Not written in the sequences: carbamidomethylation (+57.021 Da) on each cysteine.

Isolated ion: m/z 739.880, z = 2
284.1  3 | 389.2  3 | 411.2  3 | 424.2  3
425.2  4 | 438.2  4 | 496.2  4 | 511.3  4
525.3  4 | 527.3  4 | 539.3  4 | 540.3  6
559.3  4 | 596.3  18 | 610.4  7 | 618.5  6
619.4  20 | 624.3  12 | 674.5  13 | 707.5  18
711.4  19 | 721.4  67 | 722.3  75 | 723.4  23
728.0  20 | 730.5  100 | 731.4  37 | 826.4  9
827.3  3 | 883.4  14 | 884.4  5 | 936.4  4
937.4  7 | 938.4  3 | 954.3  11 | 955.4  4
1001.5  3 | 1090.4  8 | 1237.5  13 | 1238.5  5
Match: IQFK[+8.0142]QDDGTGPEK[+8.0142] (90%)
Modified residues: a heavy SILAC label on K4 and a heavy SILAC label on K13
Elemental formula: C51[13C]12H99N13[15N]4O23
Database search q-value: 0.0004
Protein match: Far upstream element-binding protein 2 (KHSRP, Q92945)
Protein positions: 356-368
Taxon: Homo sapiens
Measured neutral mass: 1477.745 Da
Order not fixed by the main ion series: I1-Q2, G10-P11, E12-K13
Labelled peaks:
284.1  y2
389.2  b3
438.2  y4
525.3  b4
539.3  y5
596.3  y6
610.4  y11-H2O++
619.4  y11++
674.5  y12-H2O++
711.4  y7
730.5  prec-H2O++
826.4  y8
827.3  y8 13C
883.4  b7
884.4  b7 13C
936.4  y9-H2O
937.4  y9-NH3
938.4  y9-NH3 13C
954.3  y9
955.4  y9 13C
1090.4  y10
1237.5  y11
1238.5  y11 13C

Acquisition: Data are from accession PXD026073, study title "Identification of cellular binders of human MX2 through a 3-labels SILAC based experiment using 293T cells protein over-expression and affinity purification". The sample was obtained from Homo sapiens. Experimental condition: strain: 293T; material: cell lysate; extract: streptavidin affinity purification. Proteolysis: trypsin. The mass spectrometer was LTQ Orbitrap Velos. Low-resolution MS/MS; allow 0.5 m/z on fragment masses.